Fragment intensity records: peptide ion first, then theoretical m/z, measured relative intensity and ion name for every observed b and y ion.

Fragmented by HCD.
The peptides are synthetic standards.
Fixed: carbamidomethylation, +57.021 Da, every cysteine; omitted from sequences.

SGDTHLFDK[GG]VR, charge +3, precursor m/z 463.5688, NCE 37
* 145.061	18 b2
* 175.119	26 y1
* 260.088	4 b3
* 274.187	16 y2
* 498.194	8 b5
* 514.785	16 y7 2+
* 516.325	37 y3
* 565.309	6 y8 2+
* 611.278	3 b6
* 622.823	6 y9 2+
* 631.352	35 y4
* 651.333	5 y10 2+
* 778.421	100 y5
* 891.505	89 y6
* 1028.564	11 y7

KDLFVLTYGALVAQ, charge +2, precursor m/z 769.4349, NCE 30
* 147.076	97 y1
* 218.114	100 y2
* 244.129	16 b2
* 317.182	13 y3
* 357.213	11 b3
* 504.282	13 b4
* 519.287	10 b9 2+
* 554.805	14 b10 2+
* 603.350	22 b5
* 611.348	6 b11 2+
* 716.434	15 b6
* 817.482	13 b7
* 980.545	12 b8
* 1037.567	11 b9
* 1108.604	60 b10
* 1221.688	64 b11
* 1320.756	20 b12

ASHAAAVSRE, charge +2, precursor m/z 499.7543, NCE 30
* 148.060	6 y1
* 159.076	4 b2
* 296.135	41 b3
* 304.162	2 y2
* 367.172	26 b4
* 391.194	8 y3
* 420.720	100 y8 2+
* 426.228	3 b9 2+
* 438.210	13 b5
* 464.236	21 y9 2+
* 490.262	12 y4
* 509.247	6 b6
* 561.299	27 y5
* 608.315	2 b7
* 632.336	72 y6
* 703.373	78 y7
* 840.432	4 y8

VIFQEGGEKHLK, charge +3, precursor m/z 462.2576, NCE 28
* 147.113	5 y1
* 213.160	11 b2
* 260.197	4 y2
* 384.722	3 y7 2+
* 397.256	5 y3
* 449.243	3 y8 2+
* 513.272	11 y9 2+
* 525.351	2 y4
* 586.807	100 y10 2+
* 643.349	25 y11 2+
* 711.415	2 y6
* 768.436	15 y7
* 897.479	27 y8
* 1025.537	2 y9

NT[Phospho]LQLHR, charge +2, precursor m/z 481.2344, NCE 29
* 175.119	28 y1
* 277.164	4 y4 2+
* 296.064	9 b2
* 312.178	32 y2
* 333.706	10 y5 2+
* 409.148	1 b3
* 425.262	54 y3
* 537.207	1 b4
* 553.320	100 y4
* 666.405	49 y5

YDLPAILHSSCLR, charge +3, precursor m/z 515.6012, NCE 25
* 175.119	4 y1
* 279.098	28 b2
* 380.182	4 y6 2+
* 392.182	7 b3
* 436.724	1 y7 2+
* 493.266	4 y8 2+
* 528.785	10 y9 2+
* 577.311	100 y10 2+
* 622.298	7 y5
* 633.853	43 y11 2+
* 691.366	26 y12 2+
* 759.357	10 y6
* 872.441	6 y7
* 985.525	2 y8

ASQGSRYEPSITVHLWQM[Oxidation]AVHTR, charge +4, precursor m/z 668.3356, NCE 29
* 159.076	34 b2
* 175.119	16 y1
* 207.116	9 y3 2+
* 256.651	6 y4 2+
* 276.167	12 y2
* 287.135	6 b3
* 344.156	6 b4
* 413.226	31 y3
* 431.188	6 b5
* 432.221	12 y10 3+
* 440.201	19 b8 2+
* 488.728	6 b9 2+
* 498.926	6 y12 3+
* 512.294	28 y4
* 522.756	9 y8 2+
* 532.244	6 b10 2+
* 536.621	6 y13 3+
* 579.298	19 y9 2+
* 583.331	22 y5
* 587.290	6 b6
* 597.982	34 y15 3+
* 639.310	12 b12 2+
* 647.659	16 b17 3+
* 647.827	44 y10 2+
* 695.351	6 y17 3+
* 696.670	6 b18 3+
* 697.362	19 y11 2+
* 730.366	9 y6
* 747.885	41 y12 2+
* 757.373	9 b14 2+
* 776.395	16 y19 3+
* 795.402	100 y20 3+
* 804.427	22 y13 2+
* 813.915	9 b15 2+
* 832.741	41 b22 3+
* 838.089	69 y21 3+
* 847.943	19 y14 2+
* 858.425	19 y7
* 867.099	34 y22 3+
* 879.396	59 b8
* 896.470	53 y15 2+
* 970.984	12 b17 2+
* 1044.504	28 y8
* 1063.480	12 b10
* 1157.588	12 y9

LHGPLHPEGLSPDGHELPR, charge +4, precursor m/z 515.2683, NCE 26
* 251.150	41 b2
* 272.172	2 y2
* 308.172	2 b3
* 326.182	6 y5 2+
* 328.187	5 b6 2+
* 354.693	35 y6 2+
* 385.256	6 y3
* 405.224	8 b4
* 441.235	2 b8 2+
* 460.733	10 y8 2+
* 468.569	70 y13 3+
* 504.249	7 y9 2+
* 518.309	5 b5
* 558.606	2 b16 3+
* 560.791	2 y10 2+
* 569.804	2 b11 2+
* 584.301	6 y16 3+
* 589.302	9 y11 2+
* 596.301	2 b17 3+
* 603.308	100 y17 3+
* 648.994	7 y18 3+
* 653.823	5 y12 2+
* 655.367	21 b6
* 675.844	10 b13 2+
* 702.349	22 y13 2+
* 704.354	4 b14 2+
* 920.458	2 y8

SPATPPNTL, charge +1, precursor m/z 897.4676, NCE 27
* 357.177	3 b4
* 444.245	3 y4
* 454.230	1 b5
* 541.298	100 y5
* 642.346	7 y6
* 665.325	1 b7
* 766.373	2 b8